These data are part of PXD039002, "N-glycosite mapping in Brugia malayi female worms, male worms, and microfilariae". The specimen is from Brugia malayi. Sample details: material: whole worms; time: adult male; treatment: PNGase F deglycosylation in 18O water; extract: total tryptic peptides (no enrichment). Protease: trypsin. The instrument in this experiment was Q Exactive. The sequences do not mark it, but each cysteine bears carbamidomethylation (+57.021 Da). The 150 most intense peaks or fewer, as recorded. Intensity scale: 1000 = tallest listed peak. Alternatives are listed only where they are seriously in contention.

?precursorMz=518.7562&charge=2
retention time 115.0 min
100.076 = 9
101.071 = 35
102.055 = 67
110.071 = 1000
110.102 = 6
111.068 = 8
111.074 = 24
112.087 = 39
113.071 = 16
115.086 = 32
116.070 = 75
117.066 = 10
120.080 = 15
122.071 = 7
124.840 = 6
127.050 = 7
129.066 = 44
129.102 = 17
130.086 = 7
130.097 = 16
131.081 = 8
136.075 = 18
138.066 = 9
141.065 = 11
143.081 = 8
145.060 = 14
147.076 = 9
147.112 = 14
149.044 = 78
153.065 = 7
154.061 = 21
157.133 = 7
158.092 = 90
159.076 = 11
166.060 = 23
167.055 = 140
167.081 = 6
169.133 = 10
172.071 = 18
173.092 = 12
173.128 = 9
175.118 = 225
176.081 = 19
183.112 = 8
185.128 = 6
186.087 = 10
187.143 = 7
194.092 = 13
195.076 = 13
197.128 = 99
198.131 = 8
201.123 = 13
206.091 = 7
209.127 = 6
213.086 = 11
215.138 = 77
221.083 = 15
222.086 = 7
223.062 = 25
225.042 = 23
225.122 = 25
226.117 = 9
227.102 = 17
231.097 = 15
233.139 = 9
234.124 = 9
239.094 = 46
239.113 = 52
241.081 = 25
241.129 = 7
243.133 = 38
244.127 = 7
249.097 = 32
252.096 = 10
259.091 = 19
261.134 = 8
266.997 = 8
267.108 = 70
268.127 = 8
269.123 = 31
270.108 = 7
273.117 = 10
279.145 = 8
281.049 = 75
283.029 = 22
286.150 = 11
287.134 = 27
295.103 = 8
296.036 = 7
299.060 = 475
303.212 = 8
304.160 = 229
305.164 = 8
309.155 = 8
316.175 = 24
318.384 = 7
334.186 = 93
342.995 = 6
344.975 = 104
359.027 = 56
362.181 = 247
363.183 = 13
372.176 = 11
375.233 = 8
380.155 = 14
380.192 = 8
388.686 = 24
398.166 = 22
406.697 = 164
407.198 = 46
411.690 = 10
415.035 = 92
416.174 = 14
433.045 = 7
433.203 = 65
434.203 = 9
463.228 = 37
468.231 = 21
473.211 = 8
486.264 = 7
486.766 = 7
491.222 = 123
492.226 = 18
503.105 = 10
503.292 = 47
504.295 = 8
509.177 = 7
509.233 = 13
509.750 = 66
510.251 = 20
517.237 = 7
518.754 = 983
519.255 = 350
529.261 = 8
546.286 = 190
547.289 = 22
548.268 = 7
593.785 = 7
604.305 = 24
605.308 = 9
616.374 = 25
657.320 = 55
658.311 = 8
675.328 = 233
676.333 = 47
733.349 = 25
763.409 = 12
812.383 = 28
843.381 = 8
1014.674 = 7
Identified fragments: 175.12 is y1, 304.16 is y2, 433.20 is y3, 546.29 is y4, 675.33 is y5, 812.38 is y6, 406.70 is y6 2+, 225.12 is b2, 362.18 is b3, 491.22 is b4, 604.31 is b5, 733.35 is b6, 158.09 is y1-NH3, 286.15 is y2-H2O, 287.13 is y2-NH3, 416.17 is y3-NH3, 529.26 is y4-NH3, 657.32 is y5-H2O, 473.21 is b4-H2O, 197.13 is a2, 334.19 is a3, 463.23 is a4, 509.75 is parent-H2O 2+, 518.75 is parent 2+, 215.14 is int(EL-CO), 231.10 is int(EE-CO), 239.11 is int(HE-CO), 241.08 is int(EE-H2O), 243.13 is int(EL), 249.10 is int(HE-H2O), 259.09 is int(EE), 267.11 is int(HE), 372.18 is int(ELE), 380.19 is int(IHE), 509.23 is int(HELE), 101.07 is immonium Q, 102.06 is immonium E, 110.07 is immonium H, 112.09 is immonium R-NH3, 111.07 is immonium H isotope, 198.13 is a2 isotope, 305.16 is y2 isotope, 363.18 is b3 isotope, 407.20 is y6 2+ isotope, 434.20 is y3 isotope, 492.23 is b4 isotope, 510.25 is parent-H2O 2+ isotope, 519.26 is parent 2+ isotope, 547.29 is y4 isotope, 605.31 is b5 isotope, 676.33 is y5 isotope
Top hit: (pyro)-QIHELEER
Confidence: confident, 99%
Modified residues: cyclisation to pyroglutamate on the N-terminus; Molecular formula: C44H69N13O16; Calculated monoisotopic mass: 1035.4985 Da; Precursor mass error: -0.7 ppm; Intensity explained: 70%; Residues whose order the peaks leave open: Q1-I2